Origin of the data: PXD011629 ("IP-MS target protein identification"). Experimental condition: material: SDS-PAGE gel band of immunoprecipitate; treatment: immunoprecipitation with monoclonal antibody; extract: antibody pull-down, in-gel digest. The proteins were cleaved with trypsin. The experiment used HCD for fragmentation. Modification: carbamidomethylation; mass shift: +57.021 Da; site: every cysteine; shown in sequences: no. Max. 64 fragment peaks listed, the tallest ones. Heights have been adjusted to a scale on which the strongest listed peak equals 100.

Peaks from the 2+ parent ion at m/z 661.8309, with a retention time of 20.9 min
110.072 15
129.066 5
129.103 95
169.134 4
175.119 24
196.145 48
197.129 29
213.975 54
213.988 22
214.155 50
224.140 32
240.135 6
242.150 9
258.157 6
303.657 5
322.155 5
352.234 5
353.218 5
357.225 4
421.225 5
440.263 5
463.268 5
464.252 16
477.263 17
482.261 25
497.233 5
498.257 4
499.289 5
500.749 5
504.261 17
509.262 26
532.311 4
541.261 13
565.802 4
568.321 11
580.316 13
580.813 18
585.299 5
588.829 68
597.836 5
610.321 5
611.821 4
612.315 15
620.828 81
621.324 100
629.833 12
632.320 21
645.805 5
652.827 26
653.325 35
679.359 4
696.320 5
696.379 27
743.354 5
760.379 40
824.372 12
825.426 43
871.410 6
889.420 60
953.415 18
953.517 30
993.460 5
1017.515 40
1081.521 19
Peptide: QLKEQQM[Oxidation]VM[Oxidation]R [confident, 99%]
Calculated monoisotopic mass: 1321.6482 Da
Error: -0.8 ppm
Explained intensity: 40%
Observed mass: 1321.647 Da
Order not shown by the fragments: Q1-L2, Q6-M7
Fragment ions:
mz,ion
175.119,y1+
214.155,a2+
224.140,b2-H2O+
242.150,b2+
258.157,y2-CH4SO+
322.155,y2+
352.234,b3-H2O+
353.218,b3-NH3+
357.225,y3-CH4SO+
421.225,y3+
482.261,b4-NH3+
499.289,b4+
504.261,y4-CH4SO+
509.262,y8-CH4SO++
541.261,y8++
610.321,b5-NH3+
629.833,parent-CH4SO++
632.320,y5-CH4SO+
652.827,parent-H2O++
653.325,parent-NH3++
696.320,y5+
760.379,y6-CH4SO+
824.372,y6+
889.420,y7-CH4SO+
953.415,y7+
1017.515,y8-CH4SO+
1081.521,y8+